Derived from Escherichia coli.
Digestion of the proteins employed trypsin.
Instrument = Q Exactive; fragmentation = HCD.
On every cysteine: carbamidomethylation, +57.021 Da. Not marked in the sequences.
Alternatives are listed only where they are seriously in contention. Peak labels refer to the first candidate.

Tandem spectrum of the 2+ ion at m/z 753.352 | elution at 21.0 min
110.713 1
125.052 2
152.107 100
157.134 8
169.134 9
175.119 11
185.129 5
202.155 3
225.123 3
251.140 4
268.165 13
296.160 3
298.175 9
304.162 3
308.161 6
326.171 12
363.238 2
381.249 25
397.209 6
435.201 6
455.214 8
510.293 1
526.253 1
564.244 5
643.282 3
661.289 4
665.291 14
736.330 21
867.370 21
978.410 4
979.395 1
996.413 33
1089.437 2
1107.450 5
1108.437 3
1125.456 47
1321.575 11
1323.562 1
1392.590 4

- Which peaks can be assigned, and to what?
  - 175.119: y1+
- 304.162: y2+
- 435.201: y3+
- 564.244: y4+
- 665.291: y5+
- 736.330: y6+
- 867.370: y7+
- 996.413: y8+
- 1125.456: y9+
- 1321.575: y10+
- 661.289: y10++
- 185.129: b2+
- 381.249: b3+
- 510.293: b4+
- 978.410: y8-H2O+
- 979.395: y8-NH3+
- 1107.450: y9-H2O+
- 1108.437: y9-NH3+
- 363.238: b3-H2O+
- 157.134: a2+
- 268.165: internal-AK(cr)
- 298.175: internal-K(cr)E-CO
- 308.161: internal-K(cr)E-H2O
- 326.171: internal-K(cr)E
- 397.209: internal-AK(cr)E
- 455.214: internal-K(cr)EE
- 526.253: internal-AK(cr)EE

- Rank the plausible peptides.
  {"IAK(cr)EEMATEMER": "99%"}

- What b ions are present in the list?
  b2, b3 and b4.